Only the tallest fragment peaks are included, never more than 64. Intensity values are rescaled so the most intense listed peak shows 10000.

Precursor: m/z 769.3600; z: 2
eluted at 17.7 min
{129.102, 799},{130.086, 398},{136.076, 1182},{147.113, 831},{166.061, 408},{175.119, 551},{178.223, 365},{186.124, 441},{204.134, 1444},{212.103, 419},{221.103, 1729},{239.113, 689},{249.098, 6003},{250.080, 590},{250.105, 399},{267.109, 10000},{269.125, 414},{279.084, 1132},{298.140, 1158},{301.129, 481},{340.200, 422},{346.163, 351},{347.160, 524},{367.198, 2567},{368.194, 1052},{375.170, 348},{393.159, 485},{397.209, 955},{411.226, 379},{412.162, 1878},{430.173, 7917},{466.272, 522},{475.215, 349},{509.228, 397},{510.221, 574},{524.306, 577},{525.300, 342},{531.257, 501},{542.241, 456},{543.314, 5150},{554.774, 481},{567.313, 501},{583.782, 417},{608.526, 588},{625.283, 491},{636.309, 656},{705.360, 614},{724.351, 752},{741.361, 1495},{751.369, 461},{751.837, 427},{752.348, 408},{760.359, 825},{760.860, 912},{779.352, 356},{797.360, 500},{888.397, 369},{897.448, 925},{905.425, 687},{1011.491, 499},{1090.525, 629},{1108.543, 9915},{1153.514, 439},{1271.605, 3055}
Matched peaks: 129.102 = y1-H2O, 130.086 = y1-NH3, 136.076 = imm Y, 147.113 = y1, 186.124 = y2-H2O, 204.134 = y2, 212.103 = int. PN, 239.113 = a2, 249.098 = b2-H2O, 267.109 = b2, 269.125 = int. PNG, 301.129 = int. HY, 367.198 = y3, 368.194 = int. PNGV, 375.170 = int. VC[Propionamide]T, 412.162 = b3-H2O, 430.173 = b3, 466.272 = y4, 542.241 = int. PNGVC[Propionamide], 554.774 = y10(2+), 567.313 = y5, 636.309 = y11(2+), 741.361 = y6, 760.359 = parent-H2O(2+), 760.860 = parent-H2O(2+) iso1, 779.352 = b7-H2O, 797.360 = b7, 897.448 = y8, 1011.491 = y9, 1090.525 = y10-H2O, 1108.543 = y10, 1153.514 = b10-H2O, 1271.605 = y11
Proposed sequence: EHYPNGVC[Propionamide]TVYGK
Confidence: 90%
Alternatives: none found
PTMs: propionamide on C8; Formula: C68H100N18O21S; Intensity explained: 72%; Cleavages seen: 10 of 12; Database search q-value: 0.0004; Precursor neutral mass: 1536.705 Da; Residues the ladder does not order: E1-H2, G6-V7

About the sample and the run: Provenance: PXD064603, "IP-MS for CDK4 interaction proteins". Derived from Homo sapiens. Sample conditions: strain: HEK-293T; material: cells; genotype: Flag empty vector; treatment: anti-Flag immunoprecipitation; time: 48 h after transfection; extract: Flag M2-agarose pull-down, SDS-PAGE. The proteins were cleaved with trypsin. Instrument and fragmentation method: Orbitrap Fusion Lumos, HCD.